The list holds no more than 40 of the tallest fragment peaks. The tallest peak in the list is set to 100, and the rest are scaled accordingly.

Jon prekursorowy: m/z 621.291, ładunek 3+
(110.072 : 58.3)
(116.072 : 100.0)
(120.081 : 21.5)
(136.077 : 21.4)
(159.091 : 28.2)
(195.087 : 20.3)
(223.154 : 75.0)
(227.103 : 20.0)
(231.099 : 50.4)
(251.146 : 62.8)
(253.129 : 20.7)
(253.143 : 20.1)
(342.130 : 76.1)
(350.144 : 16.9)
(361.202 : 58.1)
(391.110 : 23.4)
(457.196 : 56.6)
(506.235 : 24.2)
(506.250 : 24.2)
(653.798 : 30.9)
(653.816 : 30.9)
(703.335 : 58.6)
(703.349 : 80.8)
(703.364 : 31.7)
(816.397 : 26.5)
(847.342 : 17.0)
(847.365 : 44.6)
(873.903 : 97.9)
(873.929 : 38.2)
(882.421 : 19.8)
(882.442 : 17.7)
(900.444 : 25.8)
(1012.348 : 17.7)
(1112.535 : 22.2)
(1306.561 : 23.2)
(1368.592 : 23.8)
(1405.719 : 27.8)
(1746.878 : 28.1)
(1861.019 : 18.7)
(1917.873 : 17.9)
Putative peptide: HIQFTSWPDHGVPEDP (90%)
Intensity explained: 65%
Cleavages seen: 7 of 15
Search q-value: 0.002
Measured neutral mass: 1860.851 Da
Peak identities:
y1: 116.072
b15++: 873.903
y3-H2O: 342.130
a2: 223.154
b2: 251.146
b12++: 703.335
H immonium: 110.072
b3-H2O: 361.202
y4: 457.196
y2: 231.099
y8-H2O: 847.365
b11++: 653.798
W immonium: 159.091
b14++: 816.397
b7: 900.444
b9: 1112.535
F immonium: 120.081
HG internal: 195.087
PE internal: 227.103
b7-H2O: 882.421

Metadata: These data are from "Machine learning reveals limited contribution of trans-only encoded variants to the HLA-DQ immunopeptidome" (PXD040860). Organism: Homo sapiens. The sample: run type: fraction series; strain: IHW09004; material: HLA-homozygous B lymphoblastoid cells; medium: RPMI with 15% fetal bovine serum and sodium pyruvate; extract: HLA-DQ-bound peptides (SPVL3 antibody affinity eluate); fraction: RP-HPLC fraction 21. The samples were not digested with a protease. Spectra from TripleTOF 5600.